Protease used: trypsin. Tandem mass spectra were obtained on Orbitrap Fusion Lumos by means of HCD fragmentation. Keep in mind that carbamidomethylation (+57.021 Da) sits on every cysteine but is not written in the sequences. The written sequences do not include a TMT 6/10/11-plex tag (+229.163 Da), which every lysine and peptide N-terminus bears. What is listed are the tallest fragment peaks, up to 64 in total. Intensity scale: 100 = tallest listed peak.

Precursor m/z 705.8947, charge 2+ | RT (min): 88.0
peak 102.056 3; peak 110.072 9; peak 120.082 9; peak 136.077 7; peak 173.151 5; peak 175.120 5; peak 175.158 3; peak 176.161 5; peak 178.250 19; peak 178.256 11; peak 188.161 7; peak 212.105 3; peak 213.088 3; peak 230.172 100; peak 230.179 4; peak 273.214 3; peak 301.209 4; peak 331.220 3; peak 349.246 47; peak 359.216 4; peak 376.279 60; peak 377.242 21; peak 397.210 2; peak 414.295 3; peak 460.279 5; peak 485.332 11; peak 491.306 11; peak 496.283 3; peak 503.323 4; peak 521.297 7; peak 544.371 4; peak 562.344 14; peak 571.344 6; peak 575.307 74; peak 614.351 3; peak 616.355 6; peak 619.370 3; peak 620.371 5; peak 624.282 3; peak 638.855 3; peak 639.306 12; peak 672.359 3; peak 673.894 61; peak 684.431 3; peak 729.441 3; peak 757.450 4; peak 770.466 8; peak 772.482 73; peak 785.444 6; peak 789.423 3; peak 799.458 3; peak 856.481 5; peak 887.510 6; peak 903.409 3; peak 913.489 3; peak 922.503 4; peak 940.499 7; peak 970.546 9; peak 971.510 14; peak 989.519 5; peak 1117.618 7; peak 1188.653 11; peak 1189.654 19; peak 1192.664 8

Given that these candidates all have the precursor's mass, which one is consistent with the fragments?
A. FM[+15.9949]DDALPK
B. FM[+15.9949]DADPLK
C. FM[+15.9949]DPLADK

Answer: C

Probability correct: 0.99
Peaks accounted for: {"y1": 376.279, "y2": 491.306, "y3": 562.344, "y5": 772.482, "y6": 887.510, "b1": 377.242, "b3": 639.306, "y7-CH4SO": 970.546, "b2-CH4SO": 460.279, "b3-CH4SO": 575.307, "b4-CH4SO": 672.359, "b5-CH4SO": 785.444, "b6-CH4SO": 856.481, "b7-CH4SO": 971.510, "a1": 349.246, "a2": 496.283, "precursor-CH4SO^2": 673.894, "int DPLA": 397.210, "immonium F": 120.082, "tag ion": 230.172}